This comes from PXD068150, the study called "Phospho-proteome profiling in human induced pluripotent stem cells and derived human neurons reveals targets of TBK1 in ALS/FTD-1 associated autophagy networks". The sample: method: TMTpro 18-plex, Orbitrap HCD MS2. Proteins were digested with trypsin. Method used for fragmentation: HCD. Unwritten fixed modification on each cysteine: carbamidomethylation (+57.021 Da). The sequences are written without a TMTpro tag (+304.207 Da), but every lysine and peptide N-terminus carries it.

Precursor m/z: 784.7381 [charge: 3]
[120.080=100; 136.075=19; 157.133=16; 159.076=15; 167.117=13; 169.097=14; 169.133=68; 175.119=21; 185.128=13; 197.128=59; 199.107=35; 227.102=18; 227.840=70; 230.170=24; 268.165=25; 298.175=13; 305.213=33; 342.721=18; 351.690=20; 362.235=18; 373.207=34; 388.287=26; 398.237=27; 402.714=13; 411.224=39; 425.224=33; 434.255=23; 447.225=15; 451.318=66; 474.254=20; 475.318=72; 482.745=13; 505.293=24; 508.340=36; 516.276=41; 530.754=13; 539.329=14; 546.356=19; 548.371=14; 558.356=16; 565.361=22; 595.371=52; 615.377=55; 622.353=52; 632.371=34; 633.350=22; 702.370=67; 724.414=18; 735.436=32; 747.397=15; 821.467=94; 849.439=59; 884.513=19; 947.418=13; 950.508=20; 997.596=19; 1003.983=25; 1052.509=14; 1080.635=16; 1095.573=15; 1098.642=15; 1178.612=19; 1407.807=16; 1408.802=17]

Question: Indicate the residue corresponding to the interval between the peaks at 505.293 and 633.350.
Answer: gap=128.057; residue=glutamine (Q); residue mass=128.059

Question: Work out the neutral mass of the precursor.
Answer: The neutral mass is 2351.192 Da, from (m/z − 1.00728) × 3.

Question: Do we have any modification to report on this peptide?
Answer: Yes (phosphorylation on S4).

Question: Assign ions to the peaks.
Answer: [(451.318, "y1+ +K"), (508.340, "y2+ +G"), (595.371, "y3+ +S"), (724.414, "y4+ +E"), (821.467, "y5+ +P"), (950.508, "y6+ +E"), (434.255, "b1+ +E"), (505.293, "b2+ +A"), (633.350, "b3+ +Q"), (947.418, "b5+ +S(ph)F"), (702.370, "b4-H3PO4+"), (849.439, "b5-H3PO4+"), (411.224, "AIEP internal"), (120.080, "immonium F"), (305.213, "tag ion")]

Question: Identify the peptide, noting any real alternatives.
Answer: EAQS(ph)FISAAIEPESGK (confidence 99%)

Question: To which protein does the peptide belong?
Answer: Splicing regulatory glutamine/lysine-rich protein 1 (SREK1, Q8WXA9), residues 168 to 183.

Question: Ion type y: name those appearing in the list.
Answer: y1, y2, y3, y4, y5 and y6.

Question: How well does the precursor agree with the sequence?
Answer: Compared with the calculated m/z (784.7375), the error amounts to +0.8 ppm.